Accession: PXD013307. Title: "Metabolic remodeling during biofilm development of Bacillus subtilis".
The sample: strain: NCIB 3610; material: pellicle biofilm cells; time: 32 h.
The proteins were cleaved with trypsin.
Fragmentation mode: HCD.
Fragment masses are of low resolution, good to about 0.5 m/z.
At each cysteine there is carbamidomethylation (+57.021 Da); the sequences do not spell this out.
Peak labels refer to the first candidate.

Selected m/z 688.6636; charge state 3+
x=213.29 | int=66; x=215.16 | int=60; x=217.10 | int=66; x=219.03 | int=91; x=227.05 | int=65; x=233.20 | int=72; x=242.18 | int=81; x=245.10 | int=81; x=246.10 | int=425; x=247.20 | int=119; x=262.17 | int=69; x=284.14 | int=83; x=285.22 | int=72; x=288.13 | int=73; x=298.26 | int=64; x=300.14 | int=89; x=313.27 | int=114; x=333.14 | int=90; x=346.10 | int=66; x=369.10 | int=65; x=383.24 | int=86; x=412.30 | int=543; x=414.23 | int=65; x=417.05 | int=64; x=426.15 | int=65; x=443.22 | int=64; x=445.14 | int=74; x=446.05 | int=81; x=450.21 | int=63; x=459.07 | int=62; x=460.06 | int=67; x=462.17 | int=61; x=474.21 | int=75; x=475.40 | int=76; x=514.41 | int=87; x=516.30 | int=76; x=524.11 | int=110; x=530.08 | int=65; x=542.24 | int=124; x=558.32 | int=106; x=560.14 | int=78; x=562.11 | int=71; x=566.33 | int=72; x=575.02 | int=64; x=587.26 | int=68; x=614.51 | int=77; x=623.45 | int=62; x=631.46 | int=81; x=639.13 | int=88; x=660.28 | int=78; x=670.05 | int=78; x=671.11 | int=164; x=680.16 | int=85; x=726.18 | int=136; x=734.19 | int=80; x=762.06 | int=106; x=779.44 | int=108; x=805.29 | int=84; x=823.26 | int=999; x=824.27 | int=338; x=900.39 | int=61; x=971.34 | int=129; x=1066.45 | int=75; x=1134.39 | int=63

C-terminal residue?
That is arginine (R).

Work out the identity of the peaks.
y7 = 823.26; y7++ = 412.30; y2 = 246.10; y7 13C = 824.27; y6 = 726.18; y4 = 524.11; b7 = 779.44; b14-H2O++ = 762.06; b2 = 219.03; y5 = 639.13; b6 = 680.16; y7-H2O = 805.29; b3-H2O = 288.13; b5 = 566.33

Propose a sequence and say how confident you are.
AFSLFNVFDTVPSDYDAR - 99%

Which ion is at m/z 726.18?
m/z 726.18 is labelled y6, which refers to the last 6 residues (SDYDAR), charge 1+.